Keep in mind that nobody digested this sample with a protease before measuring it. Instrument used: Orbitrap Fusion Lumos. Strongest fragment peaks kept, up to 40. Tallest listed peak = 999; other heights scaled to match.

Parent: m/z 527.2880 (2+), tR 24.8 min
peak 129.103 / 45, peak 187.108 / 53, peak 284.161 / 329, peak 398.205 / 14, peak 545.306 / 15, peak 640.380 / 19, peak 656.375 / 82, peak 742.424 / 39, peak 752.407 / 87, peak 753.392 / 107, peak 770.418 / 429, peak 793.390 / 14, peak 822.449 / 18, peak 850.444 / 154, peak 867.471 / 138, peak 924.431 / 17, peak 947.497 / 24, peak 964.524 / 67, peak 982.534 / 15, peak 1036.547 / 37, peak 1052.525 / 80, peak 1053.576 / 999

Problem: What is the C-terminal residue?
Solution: It is alanine (A).

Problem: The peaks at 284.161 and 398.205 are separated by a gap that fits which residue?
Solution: A difference of 114.044 is observed; it matches asparagine (N), residue mass 114.043.

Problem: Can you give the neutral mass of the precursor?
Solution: Neutral mass: 1052.561 Da; formula: (m/z − 1.00728) × 2.

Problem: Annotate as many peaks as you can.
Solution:
- y(2) +PA, 187.108
- y(3) +P, 284.161
- y(4) +N, 398.205
- b(5), 656.375
- b(6) +N, 770.418
- b(7) +P, 867.471
- b(8) +P, 964.524
- b(6)-H2O, 752.407
- b(6)-NH3, 753.392
- b(7)-NH3, 850.444
- b(8)-NH3, 947.497
- a(6), 742.424
- p, 1053.576

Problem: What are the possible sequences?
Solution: REIEKNPPA
Assignment confidence: 99%

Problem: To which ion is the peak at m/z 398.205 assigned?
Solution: mz=398.205; ion=y(4); description=the last 4 residues (NPPA), charge 1+

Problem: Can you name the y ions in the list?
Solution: y2, y3 and y4.

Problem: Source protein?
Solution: RNA-binding protein 12 (RBM12, Q9NTZ6), residues 625 to 633.

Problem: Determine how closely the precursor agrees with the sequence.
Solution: A theoretical m/z of 527.2880 puts the error at 0.0 ppm.